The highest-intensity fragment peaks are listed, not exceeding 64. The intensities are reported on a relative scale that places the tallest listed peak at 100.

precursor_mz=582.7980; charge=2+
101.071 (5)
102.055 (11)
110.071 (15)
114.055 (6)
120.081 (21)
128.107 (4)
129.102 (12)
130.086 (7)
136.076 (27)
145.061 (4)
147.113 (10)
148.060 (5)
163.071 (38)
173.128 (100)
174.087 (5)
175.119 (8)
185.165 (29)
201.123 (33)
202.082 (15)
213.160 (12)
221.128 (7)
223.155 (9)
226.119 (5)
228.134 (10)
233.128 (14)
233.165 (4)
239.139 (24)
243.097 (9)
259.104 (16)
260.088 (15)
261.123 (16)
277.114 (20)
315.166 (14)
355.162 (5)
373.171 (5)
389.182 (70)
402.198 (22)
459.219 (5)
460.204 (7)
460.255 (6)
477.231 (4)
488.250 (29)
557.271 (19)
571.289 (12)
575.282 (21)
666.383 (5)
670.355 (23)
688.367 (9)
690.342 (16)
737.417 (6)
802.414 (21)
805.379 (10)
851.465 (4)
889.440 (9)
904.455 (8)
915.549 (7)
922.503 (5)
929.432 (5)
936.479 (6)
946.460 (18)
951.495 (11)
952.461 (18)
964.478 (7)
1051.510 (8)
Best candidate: (ac)-AEANAYAALTK, 0.90
Elemental formula: C51H81N13O18 | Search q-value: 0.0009 | Precursor neutral mass: 1163.581 Da | Order taken from the database: Y6-T10
Ion assignments: 102.055: imm. E; 114.055: b1; 129.102: y1-H2O; 130.086: y1-NH3; 136.076: imm. Y; 147.113: y1; 243.097: b2; 666.383: y6; 737.417: y7; 851.465: y8; 922.503: y9

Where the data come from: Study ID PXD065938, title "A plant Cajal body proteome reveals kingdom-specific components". Organism(s): Nicotiana benthamiana. The study isolates plant Cajal bodies from Nicotiana benthamiana leaves by fluorescence-activated nuclei and particle sorting of coilin-GFP-labelled particles and profiles them by label-free proteomics against nuclear input and negative-control samples. TurboID proximity labelling with Cajal body proteins as baits, against free TurboID, complements the isolated proteome. The deposited runs are search-engine peak list partitions, each pooling spectra from all samples of one experiment. Conditions of this sample: material: leaf nuclear fractions and isolated Cajal bodies; extract: fluorescence-activated sorted nuclei and particles, crosslink reversed; method: label-free, Orbitrap Exploris 480, top20 HCD; pooled peak list. Digestion enzyme: trypsin. The peak lists were processed by MaxQuant, which moves fragments of known charge to their 1+ m/z.